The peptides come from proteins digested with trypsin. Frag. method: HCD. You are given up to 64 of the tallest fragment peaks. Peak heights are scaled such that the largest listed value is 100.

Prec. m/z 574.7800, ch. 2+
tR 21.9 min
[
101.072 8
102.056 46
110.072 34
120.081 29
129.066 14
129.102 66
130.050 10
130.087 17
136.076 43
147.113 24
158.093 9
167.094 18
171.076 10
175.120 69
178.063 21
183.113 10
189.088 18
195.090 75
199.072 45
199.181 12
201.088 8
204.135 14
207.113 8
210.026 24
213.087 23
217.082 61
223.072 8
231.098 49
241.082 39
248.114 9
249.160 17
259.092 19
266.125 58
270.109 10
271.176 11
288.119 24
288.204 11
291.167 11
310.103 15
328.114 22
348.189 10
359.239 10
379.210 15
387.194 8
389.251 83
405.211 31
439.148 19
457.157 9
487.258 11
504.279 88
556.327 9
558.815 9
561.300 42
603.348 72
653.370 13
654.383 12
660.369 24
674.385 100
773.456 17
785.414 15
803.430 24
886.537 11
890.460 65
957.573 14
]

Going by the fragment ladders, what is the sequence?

The precursor appears at m/z 574.7800 with charge 2+; its neutral mass is 1147.545 Da.

y-ion ladder, read starting at the C-terminus, from H2O plus a proton (19.018):
y1 175.120: +156.102 = R
y2 288.204: +113.084 = L/I
y3 389.251: +101.047 = T
y4 504.279: +115.028 = D
y5 603.348: +99.069 = V
y6 674.385: +71.037 = A
y7 803.430: +129.045 = E
y8 890.460: +87.030 = S
Mass difference, last y ion to MH+: 258.09 = a gap consistent with E + E

These singly charged ions give only part of the sequence: [gap 258.09]SEAVDTLR. Read L as L or I.

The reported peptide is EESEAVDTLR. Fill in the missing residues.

258.09: EE, 258.085 by calculation
Whole peptide: calculated 1147.536 Da, measured 1147.545.

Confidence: 90%
Ions assigned: y1 +R 175.120 | y2 +L 288.204 | y3 +T 389.251 | y4 +D 504.279 | y5 +V 603.348 | y6 +A 674.385 | y7 +E 803.430 | y8 +S 890.460 | b2 +EE 259.092 | y1-NH3 158.093 | y2-NH3 271.176 | y7-H2O 785.414 | b2-H2O 241.082 | b3-H2O 328.114 | b4-H2O 457.157 | a1 102.056 | a2 231.098 | ES-CO internal 189.088 | ES-H2O internal 199.072 | EA internal 201.088 | ES internal 217.082 | SEA-H2O internal 270.109 | SEA internal 288.119